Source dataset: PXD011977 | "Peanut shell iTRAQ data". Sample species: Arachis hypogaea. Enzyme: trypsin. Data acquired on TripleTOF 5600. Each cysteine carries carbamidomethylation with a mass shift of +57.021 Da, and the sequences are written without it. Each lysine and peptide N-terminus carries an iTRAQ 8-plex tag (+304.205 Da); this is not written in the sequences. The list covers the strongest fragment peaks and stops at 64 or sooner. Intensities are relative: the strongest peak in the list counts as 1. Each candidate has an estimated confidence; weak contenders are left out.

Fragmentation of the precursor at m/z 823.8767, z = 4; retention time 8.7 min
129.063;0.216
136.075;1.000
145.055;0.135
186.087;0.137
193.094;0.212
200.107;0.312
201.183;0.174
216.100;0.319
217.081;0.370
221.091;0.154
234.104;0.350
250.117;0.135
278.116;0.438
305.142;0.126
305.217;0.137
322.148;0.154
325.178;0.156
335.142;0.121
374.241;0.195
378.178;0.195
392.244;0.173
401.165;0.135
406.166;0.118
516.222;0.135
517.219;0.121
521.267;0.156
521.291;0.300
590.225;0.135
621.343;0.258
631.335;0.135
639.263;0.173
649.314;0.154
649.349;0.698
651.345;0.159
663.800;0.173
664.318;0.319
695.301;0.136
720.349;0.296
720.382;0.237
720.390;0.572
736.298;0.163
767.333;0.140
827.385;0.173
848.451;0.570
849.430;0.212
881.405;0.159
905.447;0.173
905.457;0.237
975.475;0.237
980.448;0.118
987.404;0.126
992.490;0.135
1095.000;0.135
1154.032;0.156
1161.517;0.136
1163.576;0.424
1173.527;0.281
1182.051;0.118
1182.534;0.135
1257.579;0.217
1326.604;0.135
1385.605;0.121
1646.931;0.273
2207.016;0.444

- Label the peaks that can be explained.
  immonium Y (136.08), internal QG (186.09), y2-H2O (216.10), y2-NH3 (217.08), internal YG (221.09), y2 (234.10), internal NY-CO (250.12), internal NY (278.12), y3 (305.14), b1 (392.24), b2 (521.29), a3 (621.34), b3-H2O (631.34), y7 (639.26), b3 (649.35), b4 (720.38), y9 (767.33), b5 (848.45), b6 (905.46), b7-NH3 (975.48), y11 (987.40), b7 (992.49), b20-H2O(2+) (1095.00), b9 (1163.58), b22-NH3(2+) (1173.53), b22(2+) (1182.05), b10 (1326.60), b20 (2207.02)

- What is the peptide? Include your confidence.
  * SEQAQGSGNYGTSQGAHGGQVGYGAGYGGAQS [near certain, 99%]